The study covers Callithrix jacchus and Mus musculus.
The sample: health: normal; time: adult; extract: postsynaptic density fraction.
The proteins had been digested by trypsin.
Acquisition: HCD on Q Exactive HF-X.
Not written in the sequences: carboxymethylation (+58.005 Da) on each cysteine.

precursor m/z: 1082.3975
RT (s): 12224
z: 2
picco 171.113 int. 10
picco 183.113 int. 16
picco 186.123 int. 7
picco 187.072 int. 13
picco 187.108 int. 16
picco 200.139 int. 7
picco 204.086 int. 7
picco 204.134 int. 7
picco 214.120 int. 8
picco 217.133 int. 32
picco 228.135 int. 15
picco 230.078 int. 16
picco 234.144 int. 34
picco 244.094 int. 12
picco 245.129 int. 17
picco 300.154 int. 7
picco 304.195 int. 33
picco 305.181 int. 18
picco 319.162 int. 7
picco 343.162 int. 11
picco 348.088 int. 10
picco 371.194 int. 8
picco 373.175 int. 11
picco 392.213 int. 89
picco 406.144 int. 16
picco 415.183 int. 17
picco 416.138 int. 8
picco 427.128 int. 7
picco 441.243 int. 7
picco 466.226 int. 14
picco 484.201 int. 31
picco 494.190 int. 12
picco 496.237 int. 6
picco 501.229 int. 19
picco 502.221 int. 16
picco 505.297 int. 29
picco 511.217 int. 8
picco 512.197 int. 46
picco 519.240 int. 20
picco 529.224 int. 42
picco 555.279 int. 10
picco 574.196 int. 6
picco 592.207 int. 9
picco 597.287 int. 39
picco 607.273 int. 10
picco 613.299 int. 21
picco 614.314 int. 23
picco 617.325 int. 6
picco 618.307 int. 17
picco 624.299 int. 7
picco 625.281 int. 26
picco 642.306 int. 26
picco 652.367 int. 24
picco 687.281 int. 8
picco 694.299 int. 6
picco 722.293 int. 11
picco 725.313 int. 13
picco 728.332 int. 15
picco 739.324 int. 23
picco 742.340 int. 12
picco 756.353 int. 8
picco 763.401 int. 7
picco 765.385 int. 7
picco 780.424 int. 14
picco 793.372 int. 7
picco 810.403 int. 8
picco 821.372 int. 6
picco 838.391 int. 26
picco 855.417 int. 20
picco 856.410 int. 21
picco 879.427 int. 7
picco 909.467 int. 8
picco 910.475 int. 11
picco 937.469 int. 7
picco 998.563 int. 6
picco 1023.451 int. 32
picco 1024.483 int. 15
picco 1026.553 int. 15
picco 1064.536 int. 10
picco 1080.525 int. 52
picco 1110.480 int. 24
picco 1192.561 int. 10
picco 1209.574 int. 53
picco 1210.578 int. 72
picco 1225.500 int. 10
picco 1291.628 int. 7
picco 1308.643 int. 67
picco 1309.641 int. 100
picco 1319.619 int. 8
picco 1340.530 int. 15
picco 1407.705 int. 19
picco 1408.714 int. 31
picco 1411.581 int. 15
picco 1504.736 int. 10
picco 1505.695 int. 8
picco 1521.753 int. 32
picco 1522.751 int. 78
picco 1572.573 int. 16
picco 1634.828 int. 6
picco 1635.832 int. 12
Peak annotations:
mz,ion
519.240,y4
618.307,y5
765.385,y6
1023.451,y8
1110.480,y9
1225.500,y10
1340.530,y11
1411.581,y12
1572.573,y13
187.072,b2
348.088,b3
592.207,b5
373.175,y3-18
501.229,y4-18
502.221,y4-17
427.128,b4-18
574.196,b5-18
Leading candidate: EGCPFCADDSPCFVQEDK (90%)
Elemental formula: C89H126N20O37S3; Intensity explained: 13%; Bonds covered: 11 of 17; Protein's organism: Callithrix jacchus; Order taken from the database: E1-G2, P4-F5, P11-C12, Q15-K18
Probable co-eluting peptide: LGEDNINVVEGNEQFISASK (2+, m/z 1082.03): b2 171.113, y2 234.144, b3 300.154, y3 305.181, y4 392.213, b4 415.183, y5 505.297, b5 529.224, b6 642.306, y6 652.367, b7 756.353, y7 780.424, b8 855.417, y8 909.467, y11 1209.574, y12 1308.643, y13 1407.705, y14 1521.753